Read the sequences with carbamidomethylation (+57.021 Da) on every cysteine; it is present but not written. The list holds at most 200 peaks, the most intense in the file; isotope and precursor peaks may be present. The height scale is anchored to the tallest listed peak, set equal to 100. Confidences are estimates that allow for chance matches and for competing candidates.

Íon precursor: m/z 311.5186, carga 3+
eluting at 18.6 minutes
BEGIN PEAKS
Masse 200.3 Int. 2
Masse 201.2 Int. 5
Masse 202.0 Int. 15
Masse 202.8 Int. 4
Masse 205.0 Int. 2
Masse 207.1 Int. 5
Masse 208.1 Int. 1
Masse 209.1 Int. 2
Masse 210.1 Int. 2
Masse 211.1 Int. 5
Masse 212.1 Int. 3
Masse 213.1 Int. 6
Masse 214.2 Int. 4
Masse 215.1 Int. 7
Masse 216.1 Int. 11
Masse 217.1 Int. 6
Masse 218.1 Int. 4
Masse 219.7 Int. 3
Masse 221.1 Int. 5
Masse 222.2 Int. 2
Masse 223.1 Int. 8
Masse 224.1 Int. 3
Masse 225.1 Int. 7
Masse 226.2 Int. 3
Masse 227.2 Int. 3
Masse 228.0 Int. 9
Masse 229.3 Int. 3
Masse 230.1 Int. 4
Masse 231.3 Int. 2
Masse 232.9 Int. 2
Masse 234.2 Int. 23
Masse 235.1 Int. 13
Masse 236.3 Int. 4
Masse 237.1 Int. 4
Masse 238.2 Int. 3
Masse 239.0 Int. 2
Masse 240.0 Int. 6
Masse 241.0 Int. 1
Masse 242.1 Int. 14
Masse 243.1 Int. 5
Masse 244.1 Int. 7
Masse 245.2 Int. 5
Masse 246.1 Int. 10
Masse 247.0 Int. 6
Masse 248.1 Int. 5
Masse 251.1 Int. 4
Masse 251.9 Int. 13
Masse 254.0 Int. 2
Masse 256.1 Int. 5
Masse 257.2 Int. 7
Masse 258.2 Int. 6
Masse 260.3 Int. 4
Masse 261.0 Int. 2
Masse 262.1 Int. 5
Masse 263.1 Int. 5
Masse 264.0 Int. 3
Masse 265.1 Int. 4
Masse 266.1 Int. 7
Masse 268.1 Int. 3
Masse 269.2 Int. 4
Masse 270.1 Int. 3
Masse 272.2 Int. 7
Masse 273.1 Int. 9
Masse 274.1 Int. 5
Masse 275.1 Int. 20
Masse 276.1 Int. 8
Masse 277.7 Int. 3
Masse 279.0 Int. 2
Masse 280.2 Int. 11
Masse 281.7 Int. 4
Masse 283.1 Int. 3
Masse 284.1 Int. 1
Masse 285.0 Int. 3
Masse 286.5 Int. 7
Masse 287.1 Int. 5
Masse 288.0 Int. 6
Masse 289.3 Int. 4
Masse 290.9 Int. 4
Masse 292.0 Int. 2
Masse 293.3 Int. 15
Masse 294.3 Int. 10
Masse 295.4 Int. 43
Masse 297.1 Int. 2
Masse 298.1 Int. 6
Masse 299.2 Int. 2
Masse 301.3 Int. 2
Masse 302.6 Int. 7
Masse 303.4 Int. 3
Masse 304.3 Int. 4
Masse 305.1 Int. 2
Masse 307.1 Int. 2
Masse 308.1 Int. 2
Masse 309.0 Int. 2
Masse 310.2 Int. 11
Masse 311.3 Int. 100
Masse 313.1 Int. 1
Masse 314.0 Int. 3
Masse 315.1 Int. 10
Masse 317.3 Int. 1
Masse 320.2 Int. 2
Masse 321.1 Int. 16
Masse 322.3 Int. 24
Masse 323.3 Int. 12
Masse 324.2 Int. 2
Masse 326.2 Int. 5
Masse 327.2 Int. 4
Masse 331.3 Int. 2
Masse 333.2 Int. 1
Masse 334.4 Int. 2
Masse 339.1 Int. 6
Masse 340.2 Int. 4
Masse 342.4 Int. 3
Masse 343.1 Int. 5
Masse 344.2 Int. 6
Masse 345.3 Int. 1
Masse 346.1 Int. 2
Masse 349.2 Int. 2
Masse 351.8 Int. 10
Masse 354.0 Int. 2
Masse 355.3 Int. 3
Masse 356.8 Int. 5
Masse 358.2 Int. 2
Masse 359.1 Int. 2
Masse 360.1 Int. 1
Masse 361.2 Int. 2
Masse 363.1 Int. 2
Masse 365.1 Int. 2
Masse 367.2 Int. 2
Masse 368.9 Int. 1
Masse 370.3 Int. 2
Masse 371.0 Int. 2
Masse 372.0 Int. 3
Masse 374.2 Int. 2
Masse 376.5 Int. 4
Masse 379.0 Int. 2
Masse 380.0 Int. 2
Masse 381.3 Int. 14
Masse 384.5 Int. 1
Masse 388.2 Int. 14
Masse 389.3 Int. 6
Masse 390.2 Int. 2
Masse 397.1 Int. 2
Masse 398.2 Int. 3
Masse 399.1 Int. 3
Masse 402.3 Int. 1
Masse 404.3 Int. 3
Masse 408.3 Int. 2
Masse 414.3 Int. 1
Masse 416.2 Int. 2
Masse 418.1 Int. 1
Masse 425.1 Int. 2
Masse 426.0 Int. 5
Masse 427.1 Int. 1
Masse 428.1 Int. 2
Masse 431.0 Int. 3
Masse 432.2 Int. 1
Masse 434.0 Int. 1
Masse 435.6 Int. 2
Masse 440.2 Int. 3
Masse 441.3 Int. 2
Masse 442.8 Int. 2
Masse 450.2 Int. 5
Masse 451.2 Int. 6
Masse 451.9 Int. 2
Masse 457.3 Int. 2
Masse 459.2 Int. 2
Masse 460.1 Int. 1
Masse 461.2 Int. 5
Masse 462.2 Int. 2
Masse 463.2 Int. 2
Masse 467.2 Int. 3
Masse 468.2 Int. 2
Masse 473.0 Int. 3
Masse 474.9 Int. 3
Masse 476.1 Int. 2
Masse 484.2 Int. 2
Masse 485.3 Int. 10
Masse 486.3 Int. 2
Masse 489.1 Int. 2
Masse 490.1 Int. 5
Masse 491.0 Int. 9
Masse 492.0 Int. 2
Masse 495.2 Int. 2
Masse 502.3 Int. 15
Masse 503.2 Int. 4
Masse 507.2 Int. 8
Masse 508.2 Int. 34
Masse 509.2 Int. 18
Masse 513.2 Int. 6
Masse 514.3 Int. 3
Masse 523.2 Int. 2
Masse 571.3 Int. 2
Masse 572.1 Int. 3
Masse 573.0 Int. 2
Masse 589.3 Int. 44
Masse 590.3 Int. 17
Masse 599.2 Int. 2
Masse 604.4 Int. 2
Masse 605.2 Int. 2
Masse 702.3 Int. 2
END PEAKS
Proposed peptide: ETLSNLKK (good, 95%)
Modifications: none
Calculated monoisotopic mass: 931.5338 Da
Precursor error: +0.1 ppm
Backbone bonds with an ion: 5 of 7
Taxon: Bacillus subtilis
Measured neutral mass: 931.534 Da
What each peak is: {"251.9": "y(4)^2", "275.1": "y(2)", "295.4": "y(5)^2", "344.2": "b(3)", "351.8": "y(6)^2", "388.2": "y(3)", "502.3": "y(4)", "503.2": "y(4) M+1", "589.3": "y(5)", "590.3": "y(5) M+1"}

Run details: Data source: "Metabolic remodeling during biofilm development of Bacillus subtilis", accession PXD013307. Sample from Bacillus subtilis subsp. subtilis NCIB 3610 = ATCC 6051 = DSM 10. Conditions of this sample: strain: NCIB 3610; material: pellicle biofilm cells; time: 32 h. The protease here was trypsin. Fragmentation mode: HCD. MS2 resolution: low (0.5 m/z tolerance).